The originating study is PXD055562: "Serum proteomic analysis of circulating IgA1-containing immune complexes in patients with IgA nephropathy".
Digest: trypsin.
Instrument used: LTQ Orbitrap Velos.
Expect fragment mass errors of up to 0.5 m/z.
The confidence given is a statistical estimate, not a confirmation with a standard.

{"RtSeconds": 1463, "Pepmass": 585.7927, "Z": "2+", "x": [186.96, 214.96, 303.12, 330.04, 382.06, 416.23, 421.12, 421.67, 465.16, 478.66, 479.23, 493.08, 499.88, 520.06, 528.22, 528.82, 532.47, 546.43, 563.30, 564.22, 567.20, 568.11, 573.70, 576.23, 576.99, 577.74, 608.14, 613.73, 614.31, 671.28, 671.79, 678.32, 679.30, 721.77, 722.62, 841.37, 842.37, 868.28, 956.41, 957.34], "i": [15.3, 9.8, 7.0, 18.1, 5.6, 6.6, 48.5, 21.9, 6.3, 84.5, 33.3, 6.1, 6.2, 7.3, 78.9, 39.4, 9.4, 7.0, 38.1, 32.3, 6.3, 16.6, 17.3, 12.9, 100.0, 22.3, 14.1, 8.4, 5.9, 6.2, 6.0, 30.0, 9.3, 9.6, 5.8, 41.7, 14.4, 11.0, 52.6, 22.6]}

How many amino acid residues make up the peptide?
9 residues long.

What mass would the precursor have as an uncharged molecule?
1169.571 Da, calculated as (m/z − 1.00728) × 2.

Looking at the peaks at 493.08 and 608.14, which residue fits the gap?
A difference of 115.06 is observed; it matches aspartate (D), residue mass 115.03.

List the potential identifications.
DVDYDFLKR - 0.99

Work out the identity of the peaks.
  186.96 a2
  214.96 b2
  303.12 y2
  330.04 b3
  416.23 y3
  421.12 y6^2+
  465.16 a4
  478.66 y7^2+
  493.08 b4
  528.22 y8^2+
  563.30 y4
  576.99 parent-18^2+
  577.74 parent-17^2+
  608.14 b5
  678.32 y5
  679.30 y5 iso1
  841.37 y6
  842.37 y6 iso1
  868.28 b7
  956.41 y7
  957.34 y7 iso1

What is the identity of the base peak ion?
m/z 576.99 corresponds to parent-18^2+, i.e. the whole peptide after loss of water.

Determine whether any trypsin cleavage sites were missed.
1; cleavage was missed after K8.

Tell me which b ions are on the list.
b2, b3, b4, b5 and b7.